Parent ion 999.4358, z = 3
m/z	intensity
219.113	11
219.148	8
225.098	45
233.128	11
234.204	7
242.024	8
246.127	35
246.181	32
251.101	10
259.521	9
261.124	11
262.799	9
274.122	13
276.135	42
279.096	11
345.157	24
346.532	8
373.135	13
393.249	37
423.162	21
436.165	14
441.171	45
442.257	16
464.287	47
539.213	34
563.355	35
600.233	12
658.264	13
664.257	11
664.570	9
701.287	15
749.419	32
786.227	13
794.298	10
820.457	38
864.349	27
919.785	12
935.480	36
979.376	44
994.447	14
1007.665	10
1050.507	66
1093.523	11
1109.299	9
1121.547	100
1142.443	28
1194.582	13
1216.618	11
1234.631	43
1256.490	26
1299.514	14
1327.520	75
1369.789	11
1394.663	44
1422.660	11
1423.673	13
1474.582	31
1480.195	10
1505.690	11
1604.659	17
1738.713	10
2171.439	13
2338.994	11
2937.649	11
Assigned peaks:
246.181: y2
393.249: y3
464.287: y4
563.355: y5
749.419: y7
820.457: y8
935.480: y9
1050.507: y10
1121.547: y11
1234.631: y12
1394.663: y13
225.098: b2
441.171: b4
701.287: b6
864.349: b7
979.376: b8
1142.443: b9
600.233: b10++
1256.490: b11
1327.520: b12
664.257: b12++
1474.582: b13
1216.618: y12-H2O
1505.690: y14-NH3
423.162: b4-H2O
219.113: int(AF)
233.128: int(PY-CO)
246.127: int(C[Carbamidomethyl]L-CO)
251.101: int(YD-CO)
261.124: int(PY)
274.122: int(C[Carbamidomethyl]L)
276.135: int(FQ)
279.096: int(YD)
345.157: int(C[Carbamidomethyl]LA)
373.135: int(ADDA)
436.165: int(FQC[Carbamidomethyl])
539.213: int(PYYD)
Best match: SHSEPYYDYGGAFQC[Carbamidomethyl]LADDAGEVAFVK (confidence 0.99)
Calculated mass: 2995.2971 Da | Mass error: -3.8 ppm | Intensity explained: 79% | Backbone bonds with an ion: 21 of 26 | Measured neutral mass: 2995.286 Da | Stretches of unproven order: S1-H2, S3-E4, P5-Y6, G21-E22, V26-K27

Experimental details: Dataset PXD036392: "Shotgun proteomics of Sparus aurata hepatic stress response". In terms of species, the sample is from Sparus aurata. Experimental condition: material: liver; trial: net handling; time: 45 days. The digest was prepared with trypsin. The measurements were made on Q Exactive.